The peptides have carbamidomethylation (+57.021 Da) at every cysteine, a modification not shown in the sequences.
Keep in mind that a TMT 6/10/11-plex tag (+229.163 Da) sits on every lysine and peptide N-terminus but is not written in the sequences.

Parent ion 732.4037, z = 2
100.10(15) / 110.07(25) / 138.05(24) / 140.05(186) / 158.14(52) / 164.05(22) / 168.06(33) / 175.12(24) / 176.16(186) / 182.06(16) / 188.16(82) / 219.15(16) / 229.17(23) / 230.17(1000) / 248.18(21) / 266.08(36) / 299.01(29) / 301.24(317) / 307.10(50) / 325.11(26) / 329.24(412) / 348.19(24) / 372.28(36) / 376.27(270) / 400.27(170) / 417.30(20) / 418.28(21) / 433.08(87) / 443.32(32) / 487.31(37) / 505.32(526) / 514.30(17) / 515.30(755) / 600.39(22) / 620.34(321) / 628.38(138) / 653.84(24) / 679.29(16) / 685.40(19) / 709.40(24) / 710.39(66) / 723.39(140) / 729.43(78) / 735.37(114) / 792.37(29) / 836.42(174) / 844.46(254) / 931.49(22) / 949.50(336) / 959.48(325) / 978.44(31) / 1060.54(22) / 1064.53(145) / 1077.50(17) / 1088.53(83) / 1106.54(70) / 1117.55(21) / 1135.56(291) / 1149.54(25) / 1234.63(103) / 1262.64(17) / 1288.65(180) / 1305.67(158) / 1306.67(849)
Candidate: VADLTDDEK
Estimated confidence: 99%
Modifications: only the fixed ones; Elemental formula: C57[13C]8H108N12[15N]2O23; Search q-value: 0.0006; Source protein: Peptidase M20 dimerisation domain-containing protein (NEMVEDRAFT_v1g183701, A7RZC0); Observed mass: 1462.793 Da; Order not fixed by the main ion series: none
Assignments: {"376.27": "y1 +K", "505.32": "y2 +E", "620.34": "y3 +D", "735.37": "y4 +D", "836.42": "y5 +T", "949.50": "y6 +L", "1064.53": "y7 +D", "1135.56": "y8 +A", "329.24": "b1 +V", "400.27": "b2 +A", "515.30": "b3 +D", "628.38": "b4 +L", "729.43": "b5 +T", "844.46": "b6 +D", "959.48": "b7 +D", "1088.53": "b8 +E", "931.49": "y6-18", "1117.55": "y8-18", "301.24": "a1", "372.28": "a2", "487.31": "a3", "600.39": "a4", "1060.54": "a8", "723.39": "prec-18^2", "230.17": "whole tag"}

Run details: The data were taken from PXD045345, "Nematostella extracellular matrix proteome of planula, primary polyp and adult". Source species: Nematostella vectensis. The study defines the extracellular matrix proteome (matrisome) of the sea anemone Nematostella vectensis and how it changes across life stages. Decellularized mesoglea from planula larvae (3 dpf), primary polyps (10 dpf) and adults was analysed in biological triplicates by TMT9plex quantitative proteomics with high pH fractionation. Sample details: material: decellularized mesoglea (extracellular matrix). Digested with trypsin. Spectrometer: Q Exactive.